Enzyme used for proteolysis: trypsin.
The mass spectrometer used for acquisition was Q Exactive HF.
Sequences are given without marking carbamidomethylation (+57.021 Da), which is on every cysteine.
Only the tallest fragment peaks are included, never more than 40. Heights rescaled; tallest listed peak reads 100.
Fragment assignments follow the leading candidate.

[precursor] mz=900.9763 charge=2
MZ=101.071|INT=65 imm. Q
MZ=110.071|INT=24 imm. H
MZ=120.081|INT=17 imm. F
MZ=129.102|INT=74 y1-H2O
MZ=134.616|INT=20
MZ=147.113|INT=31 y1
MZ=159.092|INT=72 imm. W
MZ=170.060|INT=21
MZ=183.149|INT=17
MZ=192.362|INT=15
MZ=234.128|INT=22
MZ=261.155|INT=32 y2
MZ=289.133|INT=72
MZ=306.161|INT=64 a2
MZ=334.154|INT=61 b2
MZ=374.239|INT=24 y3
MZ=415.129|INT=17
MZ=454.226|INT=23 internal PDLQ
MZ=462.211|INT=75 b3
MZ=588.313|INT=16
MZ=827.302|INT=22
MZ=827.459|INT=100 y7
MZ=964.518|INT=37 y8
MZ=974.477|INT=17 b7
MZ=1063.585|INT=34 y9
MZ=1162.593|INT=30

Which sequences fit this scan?
WFQLYVHPDLQLNK
Probability correct: 99%

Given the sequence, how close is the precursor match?
The theoretical value, m/z 900.9752, yields a relative error of +1.2 ppm.

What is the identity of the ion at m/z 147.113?
You are looking at y1 at m/z 147.113, which corresponds to the last residue (K), charge 1+.

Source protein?
2-Hydroxyacid oxidase 2 (HAO2, Q9NYQ3), residues 126 to 139.